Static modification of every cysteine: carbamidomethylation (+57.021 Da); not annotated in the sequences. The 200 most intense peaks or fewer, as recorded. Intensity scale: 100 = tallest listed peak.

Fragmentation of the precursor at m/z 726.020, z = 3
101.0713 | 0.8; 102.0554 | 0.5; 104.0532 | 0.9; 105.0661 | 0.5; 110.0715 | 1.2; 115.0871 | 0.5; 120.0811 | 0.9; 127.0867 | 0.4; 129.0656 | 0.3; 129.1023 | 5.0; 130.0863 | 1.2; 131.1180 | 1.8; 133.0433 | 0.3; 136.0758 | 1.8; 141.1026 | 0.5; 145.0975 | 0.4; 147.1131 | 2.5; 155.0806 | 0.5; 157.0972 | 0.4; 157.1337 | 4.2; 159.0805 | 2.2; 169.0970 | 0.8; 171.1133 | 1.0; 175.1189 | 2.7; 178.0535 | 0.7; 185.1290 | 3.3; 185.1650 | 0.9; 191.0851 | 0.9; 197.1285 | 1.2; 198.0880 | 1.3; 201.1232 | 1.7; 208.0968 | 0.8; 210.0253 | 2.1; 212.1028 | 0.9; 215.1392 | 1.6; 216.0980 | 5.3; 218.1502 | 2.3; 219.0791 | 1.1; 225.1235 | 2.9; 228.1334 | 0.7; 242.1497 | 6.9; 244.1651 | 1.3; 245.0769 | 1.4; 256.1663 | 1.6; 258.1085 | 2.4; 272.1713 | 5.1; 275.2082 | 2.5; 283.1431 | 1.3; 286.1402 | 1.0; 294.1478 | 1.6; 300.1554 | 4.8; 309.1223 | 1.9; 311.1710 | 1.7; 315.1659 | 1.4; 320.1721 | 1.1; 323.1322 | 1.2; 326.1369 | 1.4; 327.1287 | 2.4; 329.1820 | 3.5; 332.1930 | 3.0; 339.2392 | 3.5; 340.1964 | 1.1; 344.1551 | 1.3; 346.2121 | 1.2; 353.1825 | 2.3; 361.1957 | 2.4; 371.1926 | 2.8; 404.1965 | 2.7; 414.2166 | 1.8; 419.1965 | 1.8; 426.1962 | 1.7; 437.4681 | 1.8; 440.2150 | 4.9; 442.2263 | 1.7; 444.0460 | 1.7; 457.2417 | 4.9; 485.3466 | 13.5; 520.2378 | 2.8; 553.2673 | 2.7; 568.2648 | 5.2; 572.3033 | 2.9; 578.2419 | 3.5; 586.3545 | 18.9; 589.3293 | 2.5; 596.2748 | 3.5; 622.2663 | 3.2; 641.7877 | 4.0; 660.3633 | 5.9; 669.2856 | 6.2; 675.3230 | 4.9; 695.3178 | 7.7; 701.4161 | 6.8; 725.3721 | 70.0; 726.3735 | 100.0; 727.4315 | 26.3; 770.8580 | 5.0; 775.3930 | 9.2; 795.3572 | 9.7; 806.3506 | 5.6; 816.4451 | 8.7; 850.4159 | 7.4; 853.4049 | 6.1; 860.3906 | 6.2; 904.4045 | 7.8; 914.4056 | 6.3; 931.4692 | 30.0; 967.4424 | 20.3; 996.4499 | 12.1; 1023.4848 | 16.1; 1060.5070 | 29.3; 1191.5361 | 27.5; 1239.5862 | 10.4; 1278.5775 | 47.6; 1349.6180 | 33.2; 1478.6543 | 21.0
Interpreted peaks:
  147.11 y1
  275.21 y2
  485.35 y4
  701.42 y6
  816.45 y7
  931.47 y8
  1060.51 y9
  1191.54 y10
  596.27 y10²⁺
  1278.58 y11
  1349.62 y12
  675.32 y12²⁺
  1478.65 y13
  860.39 y15²⁺
  242.15 b2
  329.18 b3
  457.24 b4
  129.10 y1-H2O
  130.09 y1-NH3
  795.36 y14-NH3²⁺
  1023.48 y18-NH3²⁺
  225.12 b2-NH3
  311.17 b3-H2O
  440.22 b4-NH3
  191.09 internal-SM-CO
  198.09 internal-QS-H2O
  216.10 internal-QS
  219.08 internal-SM
  245.08 internal-ED
  258.11 internal-QE
  339.24 internal-PLK
  344.16 internal-QSQ
  353.18 internal-LQE-H2O
  371.19 internal-LQE
  442.23 internal-LQEA
  101.07 Imm-Q
  102.06 Imm-E
  104.05 Imm-M
Proposed sequence: IQSQLQEASMEDDDTPLKK
Assignment confidence: 99%
Calculated mass: 2175.0365 Da
Explained intensity: 42%
Cleavages seen: 14 of 18
Source protein: P-type Ca(2+) transporter (PPAR00522_LOCUS7380, A0A7S0UWQ2)
Neutral mass: 2175.038 Da

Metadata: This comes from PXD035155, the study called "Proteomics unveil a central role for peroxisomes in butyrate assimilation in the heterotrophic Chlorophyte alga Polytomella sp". The sample was sourced from Polytomella sp. SAG 198.80. Sample conditions: strain: SAG 198.80; material: cells; medium: HBP medium with butyrate (1 gC/L); time: exponential growth phase. Proteolytic enzyme: trypsin. Measurements were performed with Q Exactive HF as the instrument.